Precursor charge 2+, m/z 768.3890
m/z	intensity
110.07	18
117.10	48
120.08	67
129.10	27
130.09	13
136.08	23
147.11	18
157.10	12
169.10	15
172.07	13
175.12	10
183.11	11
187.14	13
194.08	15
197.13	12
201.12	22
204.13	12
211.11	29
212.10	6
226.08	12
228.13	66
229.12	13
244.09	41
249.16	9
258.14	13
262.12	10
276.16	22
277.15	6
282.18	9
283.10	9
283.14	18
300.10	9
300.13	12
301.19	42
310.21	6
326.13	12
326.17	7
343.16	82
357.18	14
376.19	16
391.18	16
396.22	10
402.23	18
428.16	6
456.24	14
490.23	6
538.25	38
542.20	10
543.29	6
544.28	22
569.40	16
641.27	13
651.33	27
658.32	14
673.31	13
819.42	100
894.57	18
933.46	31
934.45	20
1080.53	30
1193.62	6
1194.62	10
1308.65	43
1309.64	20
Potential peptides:
* VQDLFNPALFDEK (prob. 99%)
Modified residues: none; Molecular formula: C71H106N16O22; Monoisotopic mass: 1534.7668 Da; Mass error: -2.2 ppm; Matched intensity: 66%; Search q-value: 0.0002; Stretches of unproven order: V1-Q2, P7-A8
Annotated peaks: 147.11 [y1] | 276.16 [y2] | 391.18 [y3] | 538.25 [y4] | 651.33 [y5] | 819.42 [y7] | 933.46 [y8] | 1080.53 [y9] | 1193.62 [y10] | 1308.65 [y11] | 228.13 [b2] | 343.16 [b3] | 456.24 [b4] | 129.10 [y1-H2O] | 130.09 [y1-NH3] | 258.14 [y2-H2O] | 211.11 [b2-NH3] | 326.13 [b3-NH3] | 169.10 [int. PA] | 201.12 [int. DL-CO] | 212.10 [int. NP] | 229.12 [int. DL] | 244.09 [int. QD] | 262.12 [int. FN] | 282.18 [int. PAL] | 283.14 [int. NPA] | 357.18 [int. QDL] | 376.19 [int. DLF] | 396.22 [int. NPAL] | 490.23 [int. DLFN] | 544.28 [int. PALFD] | 673.31 [int. PALFDE] | 120.08 [imm F]

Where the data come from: Proteolysis: trypsin. Spectra were acquired on Q Exactive.